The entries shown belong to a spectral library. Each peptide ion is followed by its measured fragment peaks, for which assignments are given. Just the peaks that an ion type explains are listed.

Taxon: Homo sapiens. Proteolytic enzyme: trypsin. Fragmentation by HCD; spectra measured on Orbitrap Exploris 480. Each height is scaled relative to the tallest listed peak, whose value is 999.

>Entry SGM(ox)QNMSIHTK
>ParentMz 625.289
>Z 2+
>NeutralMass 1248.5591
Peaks
• 130.086(317) = y1-NH3
• 145.061(177) = b2
• 147.113(556) = y1
• 239.113(186) = int HT
• 248.161(752) = y2
• 292.097(446) = b3
• 367.210(324) = y3-H2O
• 385.220(963) = y3
• 498.307(216) = y4
• 553.260(294) = y9²⁺
• 585.342(732) = y5
• 593.288(614) = prec-CH4SO²⁺
• 616.276(334) = prec-H2O²⁺
• 716.380(608) = y6
• 812.407(206) = y7-H2O
• 830.422(999) = y7
• 940.470(208) = y8-H2O
• 941.454(627) = y8-NH3
• 958.478(705) = y8
• 1002.411(175) = b9
Confidence: 0.99

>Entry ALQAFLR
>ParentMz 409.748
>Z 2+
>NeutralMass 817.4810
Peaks
• 86.097(999) = immonium L/I
• 101.071(242) = immonium Q
• 120.081(749) = immonium F
• 157.134(677) = a2
• 175.119(268) = y1
• 185.129(243) = b2
• 288.203(103) = y2
• 435.273(147) = y3
• 506.314(358) = y4
• 617.342(166) = y5-NH3
• 634.369(653) = y5
Confidence: 0.99

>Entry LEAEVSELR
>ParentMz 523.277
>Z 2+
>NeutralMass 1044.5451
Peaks
• 173.093(43) = int EA-CO
• 175.119(111) = y1
• 201.088(83) = int EA
• 215.140(575) = a2
• 243.134(424) = b2
• 288.204(112) = y2
• 314.172(69) = b3
• 504.279(230) = y4
• 603.347(279) = y5
• 732.389(219) = y6
• 785.417(36) = y7-H2O
• 803.427(999) = y7
• 914.459(65) = y8-H2O
• 932.469(252) = y8
Confidence: 0.99

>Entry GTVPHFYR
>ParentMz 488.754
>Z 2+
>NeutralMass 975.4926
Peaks
• 110.071(201) = immonium H
• 120.081(131) = immonium F
• 136.076(999) = immonium Y
• 175.119(86) = y1
• 240.134(101) = b3-H2O
• 311.659(143) = y4²⁺
• 360.185(388) = y5²⁺
• 485.251(92) = y3
• 622.308(96) = y4
• 719.363(593) = y5
Confidence: 0.95